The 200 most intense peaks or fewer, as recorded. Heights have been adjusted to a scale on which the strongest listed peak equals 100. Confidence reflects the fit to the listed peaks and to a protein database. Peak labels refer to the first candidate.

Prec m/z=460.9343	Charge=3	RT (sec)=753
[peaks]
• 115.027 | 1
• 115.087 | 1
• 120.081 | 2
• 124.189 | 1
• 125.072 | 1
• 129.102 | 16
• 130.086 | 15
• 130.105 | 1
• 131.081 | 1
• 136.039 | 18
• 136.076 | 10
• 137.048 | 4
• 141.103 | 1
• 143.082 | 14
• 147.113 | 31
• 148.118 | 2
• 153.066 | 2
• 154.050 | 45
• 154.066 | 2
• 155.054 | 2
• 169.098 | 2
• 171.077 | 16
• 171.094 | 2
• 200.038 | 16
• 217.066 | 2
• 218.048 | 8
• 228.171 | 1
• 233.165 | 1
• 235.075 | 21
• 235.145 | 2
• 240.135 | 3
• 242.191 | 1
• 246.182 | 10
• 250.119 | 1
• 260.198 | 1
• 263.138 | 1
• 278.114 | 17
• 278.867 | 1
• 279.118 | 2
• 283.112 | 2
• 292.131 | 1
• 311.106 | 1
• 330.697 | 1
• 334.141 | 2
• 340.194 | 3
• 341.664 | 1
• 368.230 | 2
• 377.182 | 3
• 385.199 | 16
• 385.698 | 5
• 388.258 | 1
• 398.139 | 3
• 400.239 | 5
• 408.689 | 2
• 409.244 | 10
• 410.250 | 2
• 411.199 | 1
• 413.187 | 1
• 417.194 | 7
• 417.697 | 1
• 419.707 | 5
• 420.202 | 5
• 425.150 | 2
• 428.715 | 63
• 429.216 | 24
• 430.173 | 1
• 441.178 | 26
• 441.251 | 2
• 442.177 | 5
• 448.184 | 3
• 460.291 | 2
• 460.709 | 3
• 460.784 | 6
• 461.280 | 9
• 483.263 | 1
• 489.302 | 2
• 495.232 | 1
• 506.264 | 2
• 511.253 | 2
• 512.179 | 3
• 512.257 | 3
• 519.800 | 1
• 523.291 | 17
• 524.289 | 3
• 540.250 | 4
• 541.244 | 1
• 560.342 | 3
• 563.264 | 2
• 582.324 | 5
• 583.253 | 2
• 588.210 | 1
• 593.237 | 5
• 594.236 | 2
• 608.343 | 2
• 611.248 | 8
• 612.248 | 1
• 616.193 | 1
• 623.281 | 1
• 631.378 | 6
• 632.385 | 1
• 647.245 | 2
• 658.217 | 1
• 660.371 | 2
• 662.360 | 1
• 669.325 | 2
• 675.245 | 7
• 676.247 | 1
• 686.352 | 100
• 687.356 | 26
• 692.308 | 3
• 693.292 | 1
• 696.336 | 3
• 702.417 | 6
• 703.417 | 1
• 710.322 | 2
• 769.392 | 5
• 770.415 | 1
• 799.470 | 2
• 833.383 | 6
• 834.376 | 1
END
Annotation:
147.113  y1
260.198  y2
388.258  y3
489.302  y4
560.342  y5
631.378  y6
702.417  y7
799.470  y8
400.239  y8++
519.800  y11++
582.324  b6
340.194  b7++
129.102  y1-H2O
130.086  y1-NH3
662.360  b7-NH3
130.105  y1-H2O M+1
148.118  y1 M+1
632.385  y6 M+1
703.417  y7 M+1
Assignment: VDKPAAPAAATQLK
Estimated confidence: strong, 90%
Calculated mass: 1379.7773 Da; Cleavages seen: 9 of 13; Protein: S-layer protein (slp, Q6M088); Location: 328-341; Taxon: Methanococcus maripaludis; Neutral mass: 1379.781 Da; Termini: one end was not made by the enzyme; Residues whose order the peaks leave open: V1-K3, P4-A6

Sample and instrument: The study's record names Nitratidesulfovibrio vulgaris str. Hildenborough and Methanococcus maripaludis S2. The sample: treatment: monoculture; material: whole cells; medium: CCMA medium, anaerobic, 37 °C; time: stationary phase. Enzyme used for proteolysis: trypsin. The instrument in this experiment was Orbitrap Exploris 480; ions were fragmented by HCD.